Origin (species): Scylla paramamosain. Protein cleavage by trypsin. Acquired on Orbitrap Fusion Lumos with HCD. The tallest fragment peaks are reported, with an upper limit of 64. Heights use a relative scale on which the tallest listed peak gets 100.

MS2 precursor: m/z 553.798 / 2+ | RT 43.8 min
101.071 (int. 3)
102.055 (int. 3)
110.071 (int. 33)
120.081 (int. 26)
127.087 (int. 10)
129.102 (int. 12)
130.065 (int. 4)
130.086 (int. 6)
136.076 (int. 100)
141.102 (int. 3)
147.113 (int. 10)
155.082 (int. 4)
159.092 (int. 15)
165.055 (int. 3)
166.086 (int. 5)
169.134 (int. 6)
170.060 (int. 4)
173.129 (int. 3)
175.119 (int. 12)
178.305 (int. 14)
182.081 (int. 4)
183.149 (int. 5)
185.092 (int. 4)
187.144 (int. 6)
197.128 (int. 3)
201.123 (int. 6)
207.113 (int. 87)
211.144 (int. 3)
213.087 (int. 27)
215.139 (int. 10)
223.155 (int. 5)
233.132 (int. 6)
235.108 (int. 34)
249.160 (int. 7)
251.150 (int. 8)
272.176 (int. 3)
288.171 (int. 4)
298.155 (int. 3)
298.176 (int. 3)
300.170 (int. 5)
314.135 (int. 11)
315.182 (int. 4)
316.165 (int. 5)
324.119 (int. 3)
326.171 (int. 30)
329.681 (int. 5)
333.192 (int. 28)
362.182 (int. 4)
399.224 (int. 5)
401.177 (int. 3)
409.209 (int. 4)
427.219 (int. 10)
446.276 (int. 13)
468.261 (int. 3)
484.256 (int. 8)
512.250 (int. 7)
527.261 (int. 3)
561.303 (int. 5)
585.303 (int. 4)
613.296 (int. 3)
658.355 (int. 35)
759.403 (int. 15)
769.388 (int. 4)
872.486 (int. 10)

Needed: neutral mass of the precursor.
That works out to 1105.581 Da: (m/z − 1.00728) × 2.

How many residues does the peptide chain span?
It contains 9 residues.

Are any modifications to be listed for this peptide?
No, none to report.

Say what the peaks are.
129.10 (y1-H2O); 130.09 (y1-NH3); 136.08 (Y immonium); 147.11 (y1); 159.09 (W immonium); 185.09 (internal PD-CO); 187.14 (internal LT-CO); 197.13 (internal LT-H2O); 207.11 (a2); 213.09 (internal PD); 215.14 (internal LT); 235.11 (b2); 272.18 (internal LW-CO); 300.17 (internal LW); 314.14 (internal TPD); 315.18 (y2-H2O); 316.17 (y2-NH3); 326.17 (internal PDL); 329.68 (y5²⁺); 333.19 (y2); 427.22 (internal LTPD); 446.28 (y3); 512.25 (internal PDLW); 561.30 (y4); 658.36 (y5); 759.40 (y6); 872.49 (y7)

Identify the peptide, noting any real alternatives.
AYLTPDLWK [near certain]